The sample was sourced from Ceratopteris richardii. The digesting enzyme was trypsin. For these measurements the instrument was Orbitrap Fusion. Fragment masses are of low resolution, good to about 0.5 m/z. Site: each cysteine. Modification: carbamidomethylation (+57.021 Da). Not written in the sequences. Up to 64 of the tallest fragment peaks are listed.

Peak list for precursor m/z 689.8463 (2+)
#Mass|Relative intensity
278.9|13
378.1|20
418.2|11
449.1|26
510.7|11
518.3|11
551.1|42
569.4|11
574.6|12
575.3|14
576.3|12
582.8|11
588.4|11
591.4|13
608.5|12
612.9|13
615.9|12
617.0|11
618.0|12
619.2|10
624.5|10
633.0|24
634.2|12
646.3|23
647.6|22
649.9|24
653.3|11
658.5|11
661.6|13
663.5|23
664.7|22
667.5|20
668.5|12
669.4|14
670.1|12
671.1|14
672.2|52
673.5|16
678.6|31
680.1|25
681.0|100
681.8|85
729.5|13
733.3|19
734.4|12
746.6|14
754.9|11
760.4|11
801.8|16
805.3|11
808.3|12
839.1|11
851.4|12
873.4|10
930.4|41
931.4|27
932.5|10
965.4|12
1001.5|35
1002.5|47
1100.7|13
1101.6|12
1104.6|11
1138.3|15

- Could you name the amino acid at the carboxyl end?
  K = lysine.

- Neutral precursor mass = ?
  1377.678 Da, obtained as 2 × (m/z − 1.00728).

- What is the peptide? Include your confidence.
  DYVAGQVADLAEK
Match confidence: 99%

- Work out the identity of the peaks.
  378.1 b3, 449.1 b4, 551.1 y11^2, 575.3 y5, 646.3 y6, 681.0 precursor-18^2, 733.3 b7, 734.4 b7+i, 873.4 y8, 930.4 y9, 931.4 y9+i, 1001.5 y10, 1100.7 y11

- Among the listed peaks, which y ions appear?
  y5, y6, y8, y9, y10 and y11.